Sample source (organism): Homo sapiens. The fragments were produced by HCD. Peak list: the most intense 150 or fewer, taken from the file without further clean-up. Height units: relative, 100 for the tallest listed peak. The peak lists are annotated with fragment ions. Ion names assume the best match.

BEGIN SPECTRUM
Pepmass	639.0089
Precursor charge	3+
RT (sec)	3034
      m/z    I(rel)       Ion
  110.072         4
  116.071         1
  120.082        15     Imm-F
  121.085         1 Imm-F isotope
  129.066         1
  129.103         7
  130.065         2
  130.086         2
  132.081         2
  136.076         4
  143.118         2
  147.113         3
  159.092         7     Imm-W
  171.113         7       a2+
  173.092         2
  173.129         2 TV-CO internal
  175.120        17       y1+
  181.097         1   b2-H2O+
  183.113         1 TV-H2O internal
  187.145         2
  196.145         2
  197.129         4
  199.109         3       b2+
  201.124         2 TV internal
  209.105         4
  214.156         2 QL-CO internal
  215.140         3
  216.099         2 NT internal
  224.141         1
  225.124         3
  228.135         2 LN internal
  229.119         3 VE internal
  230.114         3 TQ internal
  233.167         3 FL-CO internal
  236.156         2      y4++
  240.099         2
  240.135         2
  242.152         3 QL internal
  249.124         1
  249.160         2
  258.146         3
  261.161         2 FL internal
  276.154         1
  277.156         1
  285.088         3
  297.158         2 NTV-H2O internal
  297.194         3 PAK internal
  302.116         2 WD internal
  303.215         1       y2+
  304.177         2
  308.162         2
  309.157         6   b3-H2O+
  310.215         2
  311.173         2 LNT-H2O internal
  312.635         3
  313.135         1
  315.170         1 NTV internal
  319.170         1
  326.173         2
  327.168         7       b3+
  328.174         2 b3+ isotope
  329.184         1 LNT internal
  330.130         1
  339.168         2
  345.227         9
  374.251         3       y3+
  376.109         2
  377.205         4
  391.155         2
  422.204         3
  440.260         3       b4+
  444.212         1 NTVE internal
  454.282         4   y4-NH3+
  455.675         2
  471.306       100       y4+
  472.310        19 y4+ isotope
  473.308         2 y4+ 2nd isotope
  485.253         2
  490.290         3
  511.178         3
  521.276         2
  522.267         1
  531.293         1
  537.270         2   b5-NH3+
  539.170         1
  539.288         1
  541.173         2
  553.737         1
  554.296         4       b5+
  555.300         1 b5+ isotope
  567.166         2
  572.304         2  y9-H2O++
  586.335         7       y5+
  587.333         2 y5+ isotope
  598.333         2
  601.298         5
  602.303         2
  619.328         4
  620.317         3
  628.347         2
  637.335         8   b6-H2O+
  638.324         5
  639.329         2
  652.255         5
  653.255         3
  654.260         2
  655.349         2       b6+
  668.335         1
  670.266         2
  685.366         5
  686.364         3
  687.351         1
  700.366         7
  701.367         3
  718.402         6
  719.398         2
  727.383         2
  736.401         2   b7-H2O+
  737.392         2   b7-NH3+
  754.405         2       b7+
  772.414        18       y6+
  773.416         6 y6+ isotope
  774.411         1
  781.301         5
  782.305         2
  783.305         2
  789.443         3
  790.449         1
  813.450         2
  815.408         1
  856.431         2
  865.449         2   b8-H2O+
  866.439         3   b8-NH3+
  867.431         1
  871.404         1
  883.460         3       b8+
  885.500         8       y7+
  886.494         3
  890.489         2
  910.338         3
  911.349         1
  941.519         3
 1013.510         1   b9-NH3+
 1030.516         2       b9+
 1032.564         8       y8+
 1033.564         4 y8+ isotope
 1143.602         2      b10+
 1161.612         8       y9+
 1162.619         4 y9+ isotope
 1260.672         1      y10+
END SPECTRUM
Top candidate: PTQLNTVEFLWDPAKR 99%
Modified residues: none
Theoretical neutral mass: 1913.9999 Da
Mass error: +2.6 ppm
Intensity explained: 61%
Bond coverage: 14 of 15
Protein match: Alpha-globin transcription factor CP2 (TFCP2, Q12800)
Stretches of unproven order: P1-T2